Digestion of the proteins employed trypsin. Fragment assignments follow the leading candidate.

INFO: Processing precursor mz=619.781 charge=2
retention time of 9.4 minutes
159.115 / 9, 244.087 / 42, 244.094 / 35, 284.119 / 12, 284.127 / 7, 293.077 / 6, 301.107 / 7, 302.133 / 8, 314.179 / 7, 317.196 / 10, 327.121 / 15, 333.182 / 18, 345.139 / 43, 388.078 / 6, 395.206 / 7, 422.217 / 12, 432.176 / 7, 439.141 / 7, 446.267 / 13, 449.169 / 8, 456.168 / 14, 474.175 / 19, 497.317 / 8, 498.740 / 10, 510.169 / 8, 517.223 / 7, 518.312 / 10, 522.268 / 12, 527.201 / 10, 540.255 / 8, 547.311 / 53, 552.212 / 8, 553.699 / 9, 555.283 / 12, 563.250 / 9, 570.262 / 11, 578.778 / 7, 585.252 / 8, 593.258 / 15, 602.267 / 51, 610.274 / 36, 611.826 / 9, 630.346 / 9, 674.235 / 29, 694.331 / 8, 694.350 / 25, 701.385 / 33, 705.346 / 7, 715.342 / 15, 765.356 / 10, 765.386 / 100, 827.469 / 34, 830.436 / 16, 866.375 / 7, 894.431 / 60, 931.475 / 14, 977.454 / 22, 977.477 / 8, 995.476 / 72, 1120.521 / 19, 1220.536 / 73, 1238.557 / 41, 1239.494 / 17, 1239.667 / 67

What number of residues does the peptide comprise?
11 residues.

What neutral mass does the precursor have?
1237.547 Da, found by subtracting 1.00728 from the m/z and multiplying the difference by 2.

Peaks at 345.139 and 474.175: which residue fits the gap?
A gap of 129.036 fits glutamate (E), residue mass 129.043.

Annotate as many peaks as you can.
333.182 y3 +GTR, 446.267 y4 +L, 547.311 y5 +T, 694.350 y6 +M(ox), 765.386 y7 +A, 894.431 y8 +E, 995.476 y9 +T, 244.094 b2 +DQ, 345.139 b3 +T, 474.175 b4 +E, 701.385 y7-CH4SO, 931.475 y9-CH4SO, 977.477 y9-H2O, 327.121 b3-H2O, 456.168 b4-H2O, 527.201 b5-H2O, 674.235 b6-H2O, 1238.557 p, 302.133 int. TEA, 449.169 int. TEAM(ox)

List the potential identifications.
1. DQTEAM(ox)TLGTR (99%)

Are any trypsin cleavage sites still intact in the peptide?
No missed cleavages.

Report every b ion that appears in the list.
b2, b3 and b4.